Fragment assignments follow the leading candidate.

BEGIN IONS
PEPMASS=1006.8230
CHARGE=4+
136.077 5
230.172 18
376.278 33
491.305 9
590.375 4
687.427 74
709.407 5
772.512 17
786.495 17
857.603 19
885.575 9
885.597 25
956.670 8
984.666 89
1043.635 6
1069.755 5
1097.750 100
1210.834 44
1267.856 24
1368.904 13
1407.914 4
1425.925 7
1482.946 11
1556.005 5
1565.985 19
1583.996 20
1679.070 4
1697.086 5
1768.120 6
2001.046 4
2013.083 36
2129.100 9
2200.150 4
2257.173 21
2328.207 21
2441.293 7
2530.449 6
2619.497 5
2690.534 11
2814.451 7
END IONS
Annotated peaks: no assignments
Plausible peptides: unidentified

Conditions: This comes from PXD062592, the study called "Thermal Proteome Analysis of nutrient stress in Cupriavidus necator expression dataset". Source organism: Cupriavidus necator H16. Enzymatic digestion was performed using trypsin. Mass spectrometer used: Q Exactive. Note that fragments of known charge are reported as if singly charged.